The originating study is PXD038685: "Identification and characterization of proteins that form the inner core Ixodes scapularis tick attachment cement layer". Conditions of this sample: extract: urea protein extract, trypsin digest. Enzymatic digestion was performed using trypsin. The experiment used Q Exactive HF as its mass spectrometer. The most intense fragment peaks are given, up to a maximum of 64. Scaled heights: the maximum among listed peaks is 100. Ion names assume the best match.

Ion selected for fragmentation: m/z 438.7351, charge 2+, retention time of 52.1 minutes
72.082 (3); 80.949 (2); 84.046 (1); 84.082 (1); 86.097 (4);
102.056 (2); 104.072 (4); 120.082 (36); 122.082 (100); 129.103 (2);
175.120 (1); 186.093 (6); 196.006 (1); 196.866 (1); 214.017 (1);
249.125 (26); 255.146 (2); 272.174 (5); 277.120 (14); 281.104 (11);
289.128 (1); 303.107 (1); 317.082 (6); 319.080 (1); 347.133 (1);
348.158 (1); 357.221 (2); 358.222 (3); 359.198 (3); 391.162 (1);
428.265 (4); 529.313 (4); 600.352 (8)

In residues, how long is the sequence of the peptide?
8 amino acid residues.

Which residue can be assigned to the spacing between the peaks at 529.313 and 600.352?
The separation is 71.039, consistent with alanine (A) at residue mass 71.037.

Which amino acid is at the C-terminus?
Arginine [R].

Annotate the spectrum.
175.120 -> y1, 272.174 -> y2, 428.265 -> y4, 529.313 -> y5, 600.352 -> y6, 277.120 -> b2, 348.158 -> b3, 255.146 -> y2-NH3, 249.125 -> a2, 72.082 -> V immonium, 84.046 -> E-H2O immonium, 102.056 -> E immonium, 120.082 -> F immonium

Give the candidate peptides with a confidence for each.
FEATGVPR - 99%